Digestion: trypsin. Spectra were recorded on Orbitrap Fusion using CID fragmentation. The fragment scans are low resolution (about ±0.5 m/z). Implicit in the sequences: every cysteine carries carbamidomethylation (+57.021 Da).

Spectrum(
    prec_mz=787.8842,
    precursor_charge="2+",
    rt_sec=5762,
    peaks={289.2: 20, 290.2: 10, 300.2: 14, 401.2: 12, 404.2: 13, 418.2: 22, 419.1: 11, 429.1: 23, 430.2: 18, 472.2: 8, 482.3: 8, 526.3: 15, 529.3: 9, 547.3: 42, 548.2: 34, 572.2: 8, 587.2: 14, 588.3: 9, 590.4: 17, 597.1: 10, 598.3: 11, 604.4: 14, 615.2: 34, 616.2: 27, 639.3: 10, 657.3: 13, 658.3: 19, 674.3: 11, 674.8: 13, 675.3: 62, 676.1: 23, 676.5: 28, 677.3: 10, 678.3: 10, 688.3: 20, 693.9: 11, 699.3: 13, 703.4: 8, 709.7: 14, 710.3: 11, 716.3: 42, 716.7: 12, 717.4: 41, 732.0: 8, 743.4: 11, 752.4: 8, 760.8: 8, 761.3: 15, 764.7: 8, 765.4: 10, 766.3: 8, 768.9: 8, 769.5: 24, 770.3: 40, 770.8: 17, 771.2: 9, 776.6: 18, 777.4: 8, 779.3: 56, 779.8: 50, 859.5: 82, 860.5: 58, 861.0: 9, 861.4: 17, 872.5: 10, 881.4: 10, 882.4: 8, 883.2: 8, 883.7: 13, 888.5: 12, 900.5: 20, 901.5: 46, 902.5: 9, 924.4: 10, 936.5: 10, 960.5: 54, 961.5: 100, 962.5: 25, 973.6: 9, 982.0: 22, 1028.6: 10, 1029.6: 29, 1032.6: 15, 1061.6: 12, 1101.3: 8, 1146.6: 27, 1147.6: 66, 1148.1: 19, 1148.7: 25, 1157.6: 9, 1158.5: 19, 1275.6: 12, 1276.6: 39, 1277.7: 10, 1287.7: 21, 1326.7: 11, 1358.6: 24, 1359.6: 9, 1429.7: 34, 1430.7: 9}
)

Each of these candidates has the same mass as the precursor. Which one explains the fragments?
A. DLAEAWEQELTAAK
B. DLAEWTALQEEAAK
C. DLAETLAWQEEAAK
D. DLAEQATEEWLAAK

Option B, DLAEWTALQEEAAK.

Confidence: 0.99
Peak identities: y3 (289.2), b3 (300.2), a4 or y4-NH3 (401.2), y4 (418.2), b4 (429.1), y5-H2O (529.3), y5 (547.3), a5 (587.2), b5 (615.2), y6-NH3 (658.3), y6 (675.3), a6 (688.3), b6 (716.3), b7-H2O (769.5), parent-NH3²⁺ (779.8), y8 (859.5), y8 iso1 (860.5), b8 (900.5), y9 (960.5), b9 (1028.6), y10 (1146.6), b10 (1157.6), y11 (1275.6)